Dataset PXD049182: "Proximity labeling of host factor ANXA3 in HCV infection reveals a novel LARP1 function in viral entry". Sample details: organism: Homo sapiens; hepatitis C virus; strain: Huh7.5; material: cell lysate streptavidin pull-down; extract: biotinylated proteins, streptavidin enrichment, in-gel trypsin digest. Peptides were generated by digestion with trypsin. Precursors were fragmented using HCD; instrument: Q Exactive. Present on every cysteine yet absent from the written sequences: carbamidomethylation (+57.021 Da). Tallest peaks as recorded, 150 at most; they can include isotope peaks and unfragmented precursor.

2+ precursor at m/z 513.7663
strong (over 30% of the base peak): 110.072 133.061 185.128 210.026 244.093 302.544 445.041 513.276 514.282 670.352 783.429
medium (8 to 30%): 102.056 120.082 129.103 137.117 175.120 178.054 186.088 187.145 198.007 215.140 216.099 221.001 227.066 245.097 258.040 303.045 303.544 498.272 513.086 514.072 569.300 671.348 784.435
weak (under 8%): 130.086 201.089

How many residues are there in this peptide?
10 residues in total.

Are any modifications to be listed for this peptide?
Yes, modified as follows: a heavy SILAC label on R10.

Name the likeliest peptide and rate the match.
DQITAGNAAR(+10)
Est. probability: 99%
Other candidates: none

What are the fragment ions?
ion	m/z
y7	670.352
b2	244.093
y8	783.429
y1	185.128
y6	569.300
b2-NH3	227.066
y5	498.272
y8 M+1	784.435
IT-CO internal	187.145
a2	216.099
b2 M+1	245.097
NA internal	186.088
IT internal	215.140

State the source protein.
Bifunctional phosphoribosylaminoimidazole carboxylase/phosphoribosylaminoimidazole succinocarboxamide synthetase (PAICS, P22234, Homo sapiens), residues 37 to 46.

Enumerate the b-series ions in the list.
b2.

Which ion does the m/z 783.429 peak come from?
Identity of m/z 783.429: y8 - the last 8 residues (ITAGNAAR), charge 1+.